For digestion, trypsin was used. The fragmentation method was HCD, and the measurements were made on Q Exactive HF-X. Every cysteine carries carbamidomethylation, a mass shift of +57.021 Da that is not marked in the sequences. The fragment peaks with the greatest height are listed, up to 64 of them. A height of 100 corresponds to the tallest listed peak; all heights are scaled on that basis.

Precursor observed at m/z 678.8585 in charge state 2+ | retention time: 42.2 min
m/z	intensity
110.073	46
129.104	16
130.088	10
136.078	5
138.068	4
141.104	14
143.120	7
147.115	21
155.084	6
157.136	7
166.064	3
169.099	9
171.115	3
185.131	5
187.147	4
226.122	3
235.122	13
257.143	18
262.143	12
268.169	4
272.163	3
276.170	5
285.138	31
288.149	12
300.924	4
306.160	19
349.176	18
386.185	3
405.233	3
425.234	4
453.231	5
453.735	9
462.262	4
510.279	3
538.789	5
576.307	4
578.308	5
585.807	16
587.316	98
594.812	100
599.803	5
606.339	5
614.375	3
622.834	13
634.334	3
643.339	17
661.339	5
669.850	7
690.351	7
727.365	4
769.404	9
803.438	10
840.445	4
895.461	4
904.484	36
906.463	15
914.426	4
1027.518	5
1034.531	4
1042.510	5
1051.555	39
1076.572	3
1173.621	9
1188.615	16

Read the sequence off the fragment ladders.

The precursor ion (m/z 678.8585, charge 2+) has a neutral mass of 1355.702 Da.

We read the y series from the C-terminus, starting from water plus a proton (19.018):
y1 147.115: +128.097 = K
y2 262.143: +115.028 = D
y3 349.176: +87.033 = S
y4 462.262: +113.086 = L/I
y5 576.307: +114.045 = N
y6 690.351: +114.044 = N
y7 803.438: +113.087 = L/I
y8 904.484: +101.046 = T
y9 1051.555: +147.071 = F
y10 1188.615: +137.060 = H
Final y -> MH+: 168.09 = a gap that could be A + P

Stepping through the b ions from the N-terminus, beginning from a proton (1.007):
b2 169.099: +168.092 = a gap that could be A + P
b3 306.160: +137.061 = H
b4 453.231: +147.071 = F
b(n) 895.461: +442.230 = residues not identified by this step

The steps fix [168.092 Da]HFTLNNLSDK, where a mass stands for residues that they leave open. Each L may be isoleucine.

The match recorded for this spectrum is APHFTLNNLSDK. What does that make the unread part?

168.092 = AP (calculated 168.090)
The peptide's calculated mass is 1355.683 Da.

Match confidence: 0.99
Marked peaks: 147.115 is y_1, 262.143 is y_2, 349.176 is y_3, 462.262 is y_4, 576.307 is y_5, 690.351 is y_6, 803.438 is y_7, 904.484 is y_8, 1051.555 is y_9, 1188.615 is y_10, 594.812 is y_10(2+), 643.339 is y_11(2+), 169.099 is b_2, 306.160 is b_3, 453.231 is b_4, 895.461 is b_8, 129.104 is y_1-H2O, 130.088 is y_1-NH3, 1034.531 is y_9-NH3, 585.807 is y_10-H2O(2+), 634.334 is y_11-H2O(2+), 288.149 is b_3-H2O, 141.104 is a_2, 425.234 is a_4, 669.850 is precursor-H2O(2+), 235.122 is int PH, 257.143 is int HF-CO, 285.138 is int HF, 386.185 is int HFT, 110.073 is imm(H)
Probable co-eluting peptide: IAPGIHYTMGGIK (2+, m/z 679.38): 185.131 is b_2, 606.339 is y_6, 769.404 is y_7, 906.463 is y_8, 1076.572 is y_10, 1173.621 is y_11